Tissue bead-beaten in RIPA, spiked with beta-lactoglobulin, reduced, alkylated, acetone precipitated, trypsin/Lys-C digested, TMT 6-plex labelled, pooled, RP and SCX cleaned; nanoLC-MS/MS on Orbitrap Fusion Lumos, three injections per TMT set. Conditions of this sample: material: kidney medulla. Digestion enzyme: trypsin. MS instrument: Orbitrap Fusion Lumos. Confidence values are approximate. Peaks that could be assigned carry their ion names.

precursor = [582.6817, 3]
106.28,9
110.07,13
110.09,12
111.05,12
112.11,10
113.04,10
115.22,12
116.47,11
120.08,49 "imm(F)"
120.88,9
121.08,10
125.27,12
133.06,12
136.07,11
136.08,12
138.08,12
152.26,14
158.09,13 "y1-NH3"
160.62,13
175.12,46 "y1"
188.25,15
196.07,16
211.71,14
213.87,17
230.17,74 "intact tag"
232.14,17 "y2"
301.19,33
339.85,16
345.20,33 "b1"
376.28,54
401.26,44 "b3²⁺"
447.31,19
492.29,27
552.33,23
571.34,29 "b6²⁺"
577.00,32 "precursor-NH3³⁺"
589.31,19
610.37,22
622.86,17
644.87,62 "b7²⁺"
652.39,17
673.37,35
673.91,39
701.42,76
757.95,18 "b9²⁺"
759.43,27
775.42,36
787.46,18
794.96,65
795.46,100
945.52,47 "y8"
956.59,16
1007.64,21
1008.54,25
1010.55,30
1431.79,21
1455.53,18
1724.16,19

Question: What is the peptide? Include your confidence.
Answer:
- (+229.16)-DVK(+229.16)PENFLIGR (prob. 99%)

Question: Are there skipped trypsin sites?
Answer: The peptide contains none.